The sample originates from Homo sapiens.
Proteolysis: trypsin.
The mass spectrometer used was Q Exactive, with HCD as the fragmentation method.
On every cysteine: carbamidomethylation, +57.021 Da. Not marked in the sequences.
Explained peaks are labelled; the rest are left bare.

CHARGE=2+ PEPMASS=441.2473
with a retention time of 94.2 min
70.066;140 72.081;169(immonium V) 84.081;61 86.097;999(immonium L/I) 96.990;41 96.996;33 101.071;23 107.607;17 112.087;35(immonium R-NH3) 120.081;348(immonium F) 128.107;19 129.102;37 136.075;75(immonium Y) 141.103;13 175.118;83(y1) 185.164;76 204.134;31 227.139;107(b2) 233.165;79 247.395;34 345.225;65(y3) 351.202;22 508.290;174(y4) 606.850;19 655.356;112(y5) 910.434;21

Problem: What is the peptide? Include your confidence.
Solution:
* (ac)-ALFYVAR (prob. 0.99)

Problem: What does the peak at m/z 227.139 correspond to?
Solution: At m/z 227.139 the ion is b2, which denotes the first 2 residues (AL), charge 1+.

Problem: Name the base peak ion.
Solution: The ion immonium L/I gives the peak at m/z 86.097; it corresponds to the immonium ion of leucine or isoleucine.

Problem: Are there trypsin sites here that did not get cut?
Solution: None present.

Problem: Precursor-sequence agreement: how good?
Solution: From the calculated m/z, 441.2476, an error of -0.7 ppm follows.